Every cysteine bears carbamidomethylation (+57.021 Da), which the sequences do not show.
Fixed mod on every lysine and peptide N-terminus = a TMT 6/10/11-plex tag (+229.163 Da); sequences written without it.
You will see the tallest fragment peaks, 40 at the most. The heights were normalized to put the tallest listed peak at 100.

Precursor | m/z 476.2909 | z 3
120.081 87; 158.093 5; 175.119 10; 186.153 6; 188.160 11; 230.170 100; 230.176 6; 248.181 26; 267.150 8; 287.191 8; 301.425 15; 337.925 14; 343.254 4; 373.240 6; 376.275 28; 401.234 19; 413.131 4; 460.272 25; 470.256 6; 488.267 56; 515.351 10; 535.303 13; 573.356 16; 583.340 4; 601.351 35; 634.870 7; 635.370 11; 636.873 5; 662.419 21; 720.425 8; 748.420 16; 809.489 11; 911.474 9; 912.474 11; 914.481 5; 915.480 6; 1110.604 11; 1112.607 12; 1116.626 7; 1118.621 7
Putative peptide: GNSLFFRK
Estimated confidence: very high
Molecular formula: C61[13C]8H109N15[15N]2O15
Error: +0.7 ppm
Order not shown by the fragments: F6-R7
Fragment annotation:
120.081,imm F
230.170,tag ion
287.191,b1+
373.240,a2+
376.275,y1+
401.234,b2+
460.272,a3+
470.256,b3-H2O+
488.267,b3+
515.351,y2-NH3+
573.356,a4+
583.340,b4-H2O+
601.351,b4+
662.419,y3-NH3+
720.425,a5+
748.420,b5+
809.489,y4-NH3+

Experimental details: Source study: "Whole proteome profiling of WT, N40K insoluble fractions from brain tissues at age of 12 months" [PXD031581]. The biological material was derived from Mus musculus. Sample details: run type: fraction series; material: hippocampus; time: 12 months of age; extract: RIPA-insoluble fraction (8 M urea, 2% SDS); tmt mix: wild type and N40K transgenic; fraction: 35. The proteins had been digested by trypsin. Mass spectrometer Q Exactive HF, fragmentation HCD.